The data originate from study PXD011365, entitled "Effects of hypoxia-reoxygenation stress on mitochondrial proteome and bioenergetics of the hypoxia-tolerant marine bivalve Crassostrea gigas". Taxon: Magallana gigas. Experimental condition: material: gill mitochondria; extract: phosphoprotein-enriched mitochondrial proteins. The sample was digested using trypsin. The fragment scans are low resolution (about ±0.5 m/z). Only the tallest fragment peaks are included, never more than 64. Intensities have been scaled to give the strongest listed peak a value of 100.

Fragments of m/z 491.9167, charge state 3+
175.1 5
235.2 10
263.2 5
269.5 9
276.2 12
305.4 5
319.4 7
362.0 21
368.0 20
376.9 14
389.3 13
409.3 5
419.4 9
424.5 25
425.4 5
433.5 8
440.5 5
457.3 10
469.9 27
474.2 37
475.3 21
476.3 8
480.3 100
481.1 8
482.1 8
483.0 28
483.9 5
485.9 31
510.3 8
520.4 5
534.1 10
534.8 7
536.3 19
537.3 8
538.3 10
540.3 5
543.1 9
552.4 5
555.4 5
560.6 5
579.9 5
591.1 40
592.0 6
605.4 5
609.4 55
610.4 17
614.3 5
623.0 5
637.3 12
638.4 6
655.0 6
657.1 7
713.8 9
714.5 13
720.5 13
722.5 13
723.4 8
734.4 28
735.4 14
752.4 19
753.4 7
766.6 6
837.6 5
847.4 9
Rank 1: FQAYVLDTFQNK
Confidence: confident, 99%
Alternatives: none
Modifications: none
Chemical formula: C69H100N16O20
Monoisotopic mass: 1472.7300 Da
Precursor error: -1.2 ppm
Explained intensity: 50%
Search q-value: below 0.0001
Order taken from the database: F1-Q2, A3-Y4, Q10-K12
Peaks accounted for:
276.2  b2+
362.0  b6++
376.9  y6++
389.3  y3+
419.4  b7++
433.5  y7++
469.9  b8++
483.0  y8++
485.9  prec-H2O+++
510.3  b4+
536.3  y4+
537.3  y4+ isotope
591.1  y10-H2O++
609.4  b5+
610.4  b5+ isotope
637.3  y5+
638.4  y5+ isotope
722.5  b6+
723.4  b6+ isotope
734.4  y6-H2O+
735.4  y6-H2O+ isotope
752.4  y6+
753.4  y6+ isotope
837.6  b7+
847.4  y7-H2O+